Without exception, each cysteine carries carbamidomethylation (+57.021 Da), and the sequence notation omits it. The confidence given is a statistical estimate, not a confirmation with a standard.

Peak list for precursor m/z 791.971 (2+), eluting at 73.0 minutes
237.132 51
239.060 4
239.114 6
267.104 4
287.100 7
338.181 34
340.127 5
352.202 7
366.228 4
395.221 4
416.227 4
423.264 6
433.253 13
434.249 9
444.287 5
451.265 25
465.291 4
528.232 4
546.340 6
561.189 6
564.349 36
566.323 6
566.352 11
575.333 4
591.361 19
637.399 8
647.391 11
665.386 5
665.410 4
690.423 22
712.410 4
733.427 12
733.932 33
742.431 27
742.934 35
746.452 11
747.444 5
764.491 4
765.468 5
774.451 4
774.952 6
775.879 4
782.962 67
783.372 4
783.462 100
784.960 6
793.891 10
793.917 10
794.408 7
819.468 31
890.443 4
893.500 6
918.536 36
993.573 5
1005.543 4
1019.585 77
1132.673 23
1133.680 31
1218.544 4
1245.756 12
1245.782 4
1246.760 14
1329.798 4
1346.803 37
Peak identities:
444.287,y4
591.361,y5 +F
690.423,y6 +V
819.468,y7 +E
918.536,y8 +V
1019.585,y9 +T
1132.673,y10 +L
1245.756,y11 +L
1346.803,y12 +T
742.431,y13²⁺ +H
237.132,b2 +VH
338.181,b3 +T
451.265,b4 +L
564.349,b5 +L
665.410,b6 +T
893.500,b8 +VE
1329.798,y12-NH3
665.386,y12-NH3²⁺
733.427,y13-H2O²⁺
733.932,y13-NH3²⁺
433.253,b4-H2O
546.340,b5-H2O
647.391,b6-H2O
746.452,b7-H2O
637.399,a6
782.962,prec-H2O²⁺
783.462,prec-NH3²⁺
239.114,int(HT)
742.934,y13²⁺ iso1
1133.680,y10 iso1
1246.760,y11 iso1
Call: VHTLLTVEVFGVIR - firm
Formula: C74H123N19O19
Matched intensity: 82%
Backbone bonds with an ion: 10 of 13
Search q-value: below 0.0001
Protein match: Splicing factor 3B subunit 3 (SF3B3, Q15393)
Location: 50-63
Precursor neutral mass: 1581.927 Da
Stretches of unproven order: G11-R14

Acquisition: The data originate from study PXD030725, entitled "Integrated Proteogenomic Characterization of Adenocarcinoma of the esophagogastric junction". The analysed material came from Homo sapiens. The digest was prepared with trypsin. Measurements were performed with autoflex as the instrument.